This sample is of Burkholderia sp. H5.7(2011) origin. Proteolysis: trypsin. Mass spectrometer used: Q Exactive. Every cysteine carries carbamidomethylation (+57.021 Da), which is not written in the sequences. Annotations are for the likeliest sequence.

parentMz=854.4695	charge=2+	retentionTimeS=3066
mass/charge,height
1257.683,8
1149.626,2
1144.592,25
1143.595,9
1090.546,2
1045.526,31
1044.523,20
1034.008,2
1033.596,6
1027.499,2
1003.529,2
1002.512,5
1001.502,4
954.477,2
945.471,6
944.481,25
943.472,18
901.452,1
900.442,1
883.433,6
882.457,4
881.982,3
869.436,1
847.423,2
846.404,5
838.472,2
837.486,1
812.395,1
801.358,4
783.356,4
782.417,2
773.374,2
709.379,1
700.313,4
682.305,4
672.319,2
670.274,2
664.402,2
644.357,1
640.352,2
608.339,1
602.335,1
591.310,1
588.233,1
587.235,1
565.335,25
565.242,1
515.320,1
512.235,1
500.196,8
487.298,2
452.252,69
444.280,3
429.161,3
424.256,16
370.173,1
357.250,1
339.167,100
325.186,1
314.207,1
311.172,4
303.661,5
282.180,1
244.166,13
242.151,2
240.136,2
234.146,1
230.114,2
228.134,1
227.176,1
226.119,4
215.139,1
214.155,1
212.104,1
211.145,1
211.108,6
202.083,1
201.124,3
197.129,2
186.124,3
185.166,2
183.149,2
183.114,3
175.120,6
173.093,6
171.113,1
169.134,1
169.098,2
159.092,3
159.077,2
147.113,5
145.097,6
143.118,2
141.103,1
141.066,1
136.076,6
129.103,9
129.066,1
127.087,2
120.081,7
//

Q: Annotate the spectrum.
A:
- 147.113: y1 +K
- 244.166: y2 +P
- 357.250: y3 +L
- 444.280: y4 +S
- 515.320: y5 +A
- 644.357: y6 +E
- 943.472: y9 +PSD
- 1044.523: y10 +T
- 1143.595: y11 +V
- 211.108: b2 +[-17.0265]-QV
- 339.167: b3 +Q
- 452.252: b4 +L
- 565.335: b5 +L
- 664.402: b6 +V
- 129.103: y1-H2O
- 1027.499: y10-NH3
- 183.114: a2
- 311.172: a3
- 424.256: a4
- 141.066: int(AS-H2O)
- 159.077: int(AS)
- 183.149: int(LP-CO)
- 201.124: int(VT)
- 211.145: int(LP)
- 214.155: int(QL-CO)
- 227.176: int(LL)
- 228.134: int(VQ)
- 242.151: int(QL)
- 314.207: int(LVT)
- 429.161: int(PSDE)
- 500.196: int(PSDEA)
- 587.235: int(PSDEAS)

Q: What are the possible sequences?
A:
1. [-17.0265]-QVQLLVTPSDEASLPK - 0.99

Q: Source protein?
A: Transposase (DPR02_34880, A0A081V0T3, Burkholderia cepacia), residues 60 to 75 (not unique: other genes encoding it, 4).

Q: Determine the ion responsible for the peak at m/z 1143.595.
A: m/z 1143.595 is due to y11, that is, the last 11 residues (VTPSDEASLPK), charge 1+.

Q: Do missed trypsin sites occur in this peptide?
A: Zero.

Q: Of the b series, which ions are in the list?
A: b2, b3, b4, b5 and b6.